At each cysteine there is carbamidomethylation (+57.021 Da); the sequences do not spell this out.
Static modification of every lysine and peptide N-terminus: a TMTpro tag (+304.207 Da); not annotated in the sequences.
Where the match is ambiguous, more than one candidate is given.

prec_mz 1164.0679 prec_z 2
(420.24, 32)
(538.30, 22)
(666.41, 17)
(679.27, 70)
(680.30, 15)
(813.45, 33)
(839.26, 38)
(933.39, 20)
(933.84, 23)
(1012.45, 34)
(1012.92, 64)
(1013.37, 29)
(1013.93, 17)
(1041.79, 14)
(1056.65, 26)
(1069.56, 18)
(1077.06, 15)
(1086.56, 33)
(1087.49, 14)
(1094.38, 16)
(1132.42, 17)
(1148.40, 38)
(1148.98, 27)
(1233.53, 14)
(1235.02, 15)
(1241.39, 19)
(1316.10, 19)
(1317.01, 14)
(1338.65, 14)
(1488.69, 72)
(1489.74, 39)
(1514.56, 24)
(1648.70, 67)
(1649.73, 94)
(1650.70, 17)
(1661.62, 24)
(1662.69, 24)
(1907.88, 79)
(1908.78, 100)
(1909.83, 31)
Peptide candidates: {"N(deam)GSDCPGTFCLFQSK": "near certain, 98%"}
Mods: deamidation on N1 | Elemental formula: C88[13C]14H157N21[15N]4O32S2 | Monoisotopic mass: 2326.1219 Da | Precursor error: -0.3 ppm | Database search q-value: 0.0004
Identified fragments: y2 +SK (538.30), y3 +Q (666.41), y4 +F (813.45), y6 +CL (1086.56), y7 +F (1233.53), y10 +PGT (1488.69), y11 +C (1648.70), y14 +GSD (1907.88), b1 +N(deam) (420.24), b4 +GSD (679.27), b5 +C (839.26), b8 +PGT (1094.38), b9 +F (1241.39), b11 +CL (1514.56), b12 +F (1661.62), y6-NH3 (1069.56), b4+i (680.30), y6+i (1087.49), y10+i (1489.74), b12+i (1662.69), y14+i (1908.78)

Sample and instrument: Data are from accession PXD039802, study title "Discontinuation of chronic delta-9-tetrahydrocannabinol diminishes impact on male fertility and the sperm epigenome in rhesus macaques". Origin (species): Macaca mulatta. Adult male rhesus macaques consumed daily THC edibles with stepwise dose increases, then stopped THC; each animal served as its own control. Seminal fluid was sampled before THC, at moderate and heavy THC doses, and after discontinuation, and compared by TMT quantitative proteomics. Sample conditions: run type: fraction series; material: seminal fluid; mixed conditions: pre-THC, moderate THC, heavy THC and post-discontinuation samples plus pooled reference. The proteins had been digested by trypsin. The instrument was Orbitrap Fusion. Fragment m/z values are accurate only to about 0.5.